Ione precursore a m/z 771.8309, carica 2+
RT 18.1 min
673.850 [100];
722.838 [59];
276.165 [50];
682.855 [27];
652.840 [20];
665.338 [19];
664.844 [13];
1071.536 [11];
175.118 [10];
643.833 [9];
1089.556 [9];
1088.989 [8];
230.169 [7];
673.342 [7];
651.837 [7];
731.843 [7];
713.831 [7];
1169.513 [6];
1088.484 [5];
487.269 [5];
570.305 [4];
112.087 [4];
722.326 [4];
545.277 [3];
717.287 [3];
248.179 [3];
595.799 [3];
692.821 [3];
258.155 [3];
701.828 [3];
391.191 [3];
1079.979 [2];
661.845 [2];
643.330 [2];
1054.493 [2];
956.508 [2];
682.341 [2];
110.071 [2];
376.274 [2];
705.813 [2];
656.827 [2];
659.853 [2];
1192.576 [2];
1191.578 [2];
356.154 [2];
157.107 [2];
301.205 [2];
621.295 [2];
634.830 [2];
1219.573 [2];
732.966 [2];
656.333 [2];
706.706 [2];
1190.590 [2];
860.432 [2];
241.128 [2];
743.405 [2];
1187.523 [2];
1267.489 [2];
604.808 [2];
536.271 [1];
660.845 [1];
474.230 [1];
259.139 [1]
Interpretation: [TMT6plex]-AGET[Phospho]RFT[Phospho]DTR, firm, 99%
Modifications: a TMT 6/10/11-plex tag on the N-terminus, phosphorylation on T4 and phosphorylation on T7 | Molecular formula: C55[13C]4H98N17[15N]O26P2 | Monoisotopic mass: 1541.6479 Da | Precursor mass error: -0.5 ppm | Matched intensity: 34% | Bonds covered: 5 of 9 | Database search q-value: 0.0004
Assignments:
* 175.12 = y1
* 276.17 = y2
* 391.19 = y3
* 301.21 = b1
* 487.27 = b3
* 1267.49 = b8
* 157.11 = y1-H2O
* 258.16 = y2-H2O
* 259.14 = y2-NH3
* 474.23 = y4-H3PO4
* 621.30 = y5-H3PO4
* 570.31 = b4-H3PO4
* 1054.49 = b7-H3PO4
* 1169.51 = b8-H3PO4
* 722.84 = p-H3PO4^2
* 112.09 = immonium R-NH3
* 230.17 = tag ion

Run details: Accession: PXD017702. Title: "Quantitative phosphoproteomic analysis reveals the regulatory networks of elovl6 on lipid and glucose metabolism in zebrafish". This one is from Danio rerio. Recorded for this sample: material: liver; extract: IMAC phosphopeptide enrichment; tmt mix: wild type and elovl6 knockout livers. Digestion was done with trypsin. Acquisition details: instrument Q Exactive Plus, fragmentation HCD.